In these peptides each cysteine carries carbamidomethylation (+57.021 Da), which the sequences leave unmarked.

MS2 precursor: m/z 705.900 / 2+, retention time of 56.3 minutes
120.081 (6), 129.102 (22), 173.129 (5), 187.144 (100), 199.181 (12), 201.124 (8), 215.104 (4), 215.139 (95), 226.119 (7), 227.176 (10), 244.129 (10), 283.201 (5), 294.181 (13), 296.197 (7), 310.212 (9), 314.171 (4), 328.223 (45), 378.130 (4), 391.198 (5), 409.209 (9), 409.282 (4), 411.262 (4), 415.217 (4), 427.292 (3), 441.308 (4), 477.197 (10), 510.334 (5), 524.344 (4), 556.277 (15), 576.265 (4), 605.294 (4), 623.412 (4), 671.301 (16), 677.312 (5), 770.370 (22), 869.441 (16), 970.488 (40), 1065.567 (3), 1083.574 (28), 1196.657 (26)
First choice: TLLLTVVDFDKF
Match probability: 99%
Modifications: none
Formula: C68H107N13O19
Monoisotopic mass: 1409.7806 Da
Matched intensity: 89%
Bond coverage: 9 of 11
Taxon: Homo sapiens
Neutral mass: 1409.785 Da
Labelled peaks: {"187.144": "a(2)", "215.139": "b(2)", "328.223": "b(3)", "970.488": "y(8)", "1083.574": "y(9)", "1196.657": "y(10)", "770.370": "y(6)", "869.441": "y(7)", "671.301": "y(5)", "556.277": "y(4)", "294.181": "y(2)", "199.181": "internal LL-28", "244.129": "internal DK", "227.176": "internal LL", "477.197": "internal VDFD", "310.212": "b(3)-18", "409.209": "y(3)", "201.124": "internal TV", "120.081": "immonium F", "173.129": "internal TV-28", "391.198": "y(3)-18", "378.130": "internal DFD", "415.217": "internal TVVD", "441.308": "b(4)", "314.171": "internal VVD", "623.412": "b(6)-18", "215.104": "internal VD", "524.344": "b(5)-18", "1065.567": "y(9)-18", "427.292": "internal LLTV"}

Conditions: Species: Homo sapiens. Fragmented using HCD.